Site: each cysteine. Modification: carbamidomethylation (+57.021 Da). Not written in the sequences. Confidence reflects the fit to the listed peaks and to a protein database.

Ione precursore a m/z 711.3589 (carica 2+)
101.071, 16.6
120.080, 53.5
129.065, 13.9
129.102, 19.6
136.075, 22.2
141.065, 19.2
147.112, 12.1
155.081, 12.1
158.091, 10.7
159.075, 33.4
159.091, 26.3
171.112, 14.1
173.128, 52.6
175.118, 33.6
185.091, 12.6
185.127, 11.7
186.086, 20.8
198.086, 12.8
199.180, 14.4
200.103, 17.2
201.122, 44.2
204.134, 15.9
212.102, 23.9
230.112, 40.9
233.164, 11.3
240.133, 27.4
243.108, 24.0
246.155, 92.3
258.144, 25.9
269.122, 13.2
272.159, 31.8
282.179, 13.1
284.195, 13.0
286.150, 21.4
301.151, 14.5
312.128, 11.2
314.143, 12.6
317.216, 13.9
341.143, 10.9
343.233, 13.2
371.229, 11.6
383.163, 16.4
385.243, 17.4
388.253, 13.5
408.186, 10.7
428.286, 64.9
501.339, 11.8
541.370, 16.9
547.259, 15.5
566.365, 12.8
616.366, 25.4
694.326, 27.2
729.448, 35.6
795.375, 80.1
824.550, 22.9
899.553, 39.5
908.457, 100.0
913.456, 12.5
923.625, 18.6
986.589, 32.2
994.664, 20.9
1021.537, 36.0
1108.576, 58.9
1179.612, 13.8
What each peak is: 908.457 -> y7, 246.155 -> y2, 795.375 -> y6, 1108.576 -> y9, 120.080 -> Imm-F, 173.128 -> internal-SI-CO, 201.122 -> internal-SI, 1021.537 -> y8, 175.118 -> y1, 159.075 -> internal-AS, 272.159 -> internal-ASI, 694.326 -> y5, 159.091 -> Imm-W, 243.108 -> b4, 286.150 -> a5, 186.086 -> b3, 141.065 -> internal-AS-H2O, 385.243 -> internal-ASIL, 101.071 -> a2, 383.163 -> b6-H2O, 547.259 -> y4, 129.065 -> b2, 1179.612 -> y10, 314.143 -> b5, 158.091 -> a3
Best candidate: GAGGASILTFWDAR
How sure: 99%
Monoisotopic mass: 1420.7099 Da
Mass error: -4.7 ppm
Cleavages seen: 11 of 13
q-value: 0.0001
Stretches of unproven order: G1-A2, W11-D12

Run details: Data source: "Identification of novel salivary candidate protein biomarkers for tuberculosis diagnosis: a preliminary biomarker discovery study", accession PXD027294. The sample was taken from Homo sapiens. Conditions of this sample: material: saliva. The digestion used trypsin. MS instrument: Q Exactive | fragmentation: HCD.